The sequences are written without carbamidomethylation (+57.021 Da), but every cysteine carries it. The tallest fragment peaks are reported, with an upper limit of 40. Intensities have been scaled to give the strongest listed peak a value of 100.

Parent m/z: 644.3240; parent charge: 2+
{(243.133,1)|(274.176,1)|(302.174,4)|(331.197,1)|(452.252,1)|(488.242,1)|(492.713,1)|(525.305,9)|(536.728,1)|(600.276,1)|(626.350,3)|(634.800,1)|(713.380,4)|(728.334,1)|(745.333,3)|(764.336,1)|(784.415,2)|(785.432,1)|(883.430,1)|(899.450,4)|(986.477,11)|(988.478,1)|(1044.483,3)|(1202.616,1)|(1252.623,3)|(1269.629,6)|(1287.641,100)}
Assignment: SK[+86.0368]SDASTPPSPK
Probability correct: 0.85
Modified residues: hydroxyisobutyrylation on K2
Calculated mass: 1286.6354 Da
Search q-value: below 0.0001
Residues the ladder does not order: S1-K2, P11-K12
Peak identities: 1287.641 is p; 986.477 is y10; 525.305 is y5; 302.174 is b2; 713.380 is y7; 899.450 is y9; 745.333 is b7-H2O; 626.350 is y6; 1044.483 is b10; 784.415 is y8; 274.176 is a2; 331.197 is y3

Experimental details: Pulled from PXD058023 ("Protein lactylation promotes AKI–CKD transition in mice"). Sample from Mus musculus. Experimental condition: material: kidney. Digest: trypsin. Analysis was carried out on timsTOF Pro. Where isotope peaks gave a fragment's charge, it was converted to its singly charged m/z.